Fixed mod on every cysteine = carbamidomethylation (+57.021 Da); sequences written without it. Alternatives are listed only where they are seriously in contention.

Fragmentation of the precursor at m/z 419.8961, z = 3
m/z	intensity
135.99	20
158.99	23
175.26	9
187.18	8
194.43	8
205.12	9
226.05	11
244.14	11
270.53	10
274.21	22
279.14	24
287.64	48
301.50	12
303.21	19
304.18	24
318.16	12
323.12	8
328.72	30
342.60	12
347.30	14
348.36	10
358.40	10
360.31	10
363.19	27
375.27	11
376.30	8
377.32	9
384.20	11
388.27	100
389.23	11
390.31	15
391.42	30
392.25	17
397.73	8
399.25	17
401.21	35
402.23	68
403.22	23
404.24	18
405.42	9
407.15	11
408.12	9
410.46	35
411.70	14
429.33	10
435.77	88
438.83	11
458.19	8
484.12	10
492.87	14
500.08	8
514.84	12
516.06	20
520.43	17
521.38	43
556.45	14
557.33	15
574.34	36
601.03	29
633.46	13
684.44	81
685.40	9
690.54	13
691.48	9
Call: EEEALLGEIVR
Posterior probability: 45%
Not ruled out: AQFIPGQQAAAR (10%)
More than one sequence is compatible with the scan.
Neutral mass: 1256.666 Da
Assignments (best match): [(175.26, "y(1)"), (274.21, "y(2)"), (287.64, "y(5) 2+"), (435.77, "y(8) 2+"), (500.08, "y(9) 2+"), (388.27, "b(3)"), (492.87, "b(9) 2+"), (389.23, "b(3) isotope")]

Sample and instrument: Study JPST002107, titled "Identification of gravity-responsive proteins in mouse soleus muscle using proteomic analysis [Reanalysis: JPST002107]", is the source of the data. The analysed material came from Mus musculus. Peptides were generated by digestion with trypsin. How were the spectra acquired? On LTQ Orbitrap Elite, using CID. Low-resolution MS/MS; allow 0.5 m/z on fragment masses.